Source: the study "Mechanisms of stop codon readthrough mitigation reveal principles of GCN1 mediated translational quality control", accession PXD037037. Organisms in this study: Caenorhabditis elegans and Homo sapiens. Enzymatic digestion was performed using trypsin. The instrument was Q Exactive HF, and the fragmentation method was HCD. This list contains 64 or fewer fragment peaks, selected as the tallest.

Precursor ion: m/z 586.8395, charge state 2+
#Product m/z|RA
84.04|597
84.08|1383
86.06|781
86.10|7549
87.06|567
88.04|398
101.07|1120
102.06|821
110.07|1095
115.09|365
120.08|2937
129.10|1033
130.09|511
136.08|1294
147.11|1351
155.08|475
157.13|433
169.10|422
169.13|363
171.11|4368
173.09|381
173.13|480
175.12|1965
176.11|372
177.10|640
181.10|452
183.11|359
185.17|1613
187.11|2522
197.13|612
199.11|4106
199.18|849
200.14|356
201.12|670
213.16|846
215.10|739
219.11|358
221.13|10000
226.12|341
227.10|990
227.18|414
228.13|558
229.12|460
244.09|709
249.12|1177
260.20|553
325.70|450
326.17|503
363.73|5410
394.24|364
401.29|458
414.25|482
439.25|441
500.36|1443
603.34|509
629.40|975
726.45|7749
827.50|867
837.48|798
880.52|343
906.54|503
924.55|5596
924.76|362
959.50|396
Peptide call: TFPTPEVLLR
Match confidence: 99%
Other candidates: none in contention
Molecular formula: C55H89N13O15; Share of listed intensity explained: 73%; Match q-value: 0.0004; From protein: Cleft lip and palate transmembrane protein 1 homolog (C36B7.6, Q966P8); Organism: Caenorhabditis elegans; Neutral mass: 1171.664 Da
Fragment ions: y1 = 175.12 | y3 = 401.29 | y4 = 500.36 | y5 = 629.40 | y6 = 726.45 | y6 2+ = 363.73 | y7 = 827.50 | y7 2+ = 414.25 | y8 = 924.55 | b2 = 249.12 | y8-H2O = 906.54 | a2 = 221.13 | int. PT-CO = 171.11 | int. PT-H2O = 181.10 | int. VL-CO = 185.17 | int. PT = 199.11 | int. LL-CO = 199.18 | int. EV-CO = 201.12 | int. VL = 213.16 | int. PE = 227.10 | int. LL = 227.18 | int. EV = 229.12 | int. PEV = 326.17 | int. PEVL = 439.25 | Imm-E-H2O = 84.04 | Imm-L/I = 86.10 | Imm-E = 102.06 | Imm-F = 120.08